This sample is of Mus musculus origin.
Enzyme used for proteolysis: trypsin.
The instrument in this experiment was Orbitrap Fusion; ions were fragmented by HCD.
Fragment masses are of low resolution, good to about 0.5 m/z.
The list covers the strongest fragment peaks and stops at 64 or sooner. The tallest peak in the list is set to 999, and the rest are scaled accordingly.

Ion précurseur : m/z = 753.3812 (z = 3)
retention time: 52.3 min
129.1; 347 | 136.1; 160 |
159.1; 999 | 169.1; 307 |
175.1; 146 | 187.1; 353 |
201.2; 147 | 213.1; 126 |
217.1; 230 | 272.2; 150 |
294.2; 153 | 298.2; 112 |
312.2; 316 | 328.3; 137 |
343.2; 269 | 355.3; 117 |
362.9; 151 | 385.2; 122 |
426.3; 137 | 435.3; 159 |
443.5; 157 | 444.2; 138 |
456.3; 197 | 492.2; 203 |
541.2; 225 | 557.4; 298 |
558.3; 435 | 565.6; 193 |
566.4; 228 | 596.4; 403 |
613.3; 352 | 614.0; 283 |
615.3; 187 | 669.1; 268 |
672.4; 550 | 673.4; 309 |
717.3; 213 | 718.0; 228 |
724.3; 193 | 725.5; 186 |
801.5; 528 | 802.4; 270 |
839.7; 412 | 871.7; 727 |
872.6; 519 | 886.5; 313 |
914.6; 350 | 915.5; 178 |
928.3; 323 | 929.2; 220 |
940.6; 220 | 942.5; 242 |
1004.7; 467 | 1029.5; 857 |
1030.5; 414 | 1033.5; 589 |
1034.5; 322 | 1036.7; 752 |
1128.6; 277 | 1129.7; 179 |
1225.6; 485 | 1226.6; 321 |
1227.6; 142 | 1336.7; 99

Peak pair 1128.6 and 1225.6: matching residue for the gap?
The gap equals 97.0 and corresponds to proline (P), which has a residue mass of 97.1.

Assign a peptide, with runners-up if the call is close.
KAKGEEQDFPVDLEDTIAPR
Confidence in the match: almost certain
Alternative assignments: none

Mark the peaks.
y1: 175.1
y2: 272.2
b3: 328.3
y3: 343.2
b4: 385.2
y4: 456.3
y5: 557.4
y11 2+: 613.3
b11 2+ or a6: 615.3
y6: 672.4
y6 M+1: 673.4
y7: 801.5
y7 M+1: 802.4
b8: 886.5
y8: 914.6
y8 M+1: 915.5
y9: 1029.5
y9 M+1: 1030.5
b9: 1033.5
b9 M+1: 1034.5
y10: 1128.6
y10 M+1: 1129.7
y11: 1225.6
y11 M+1: 1226.6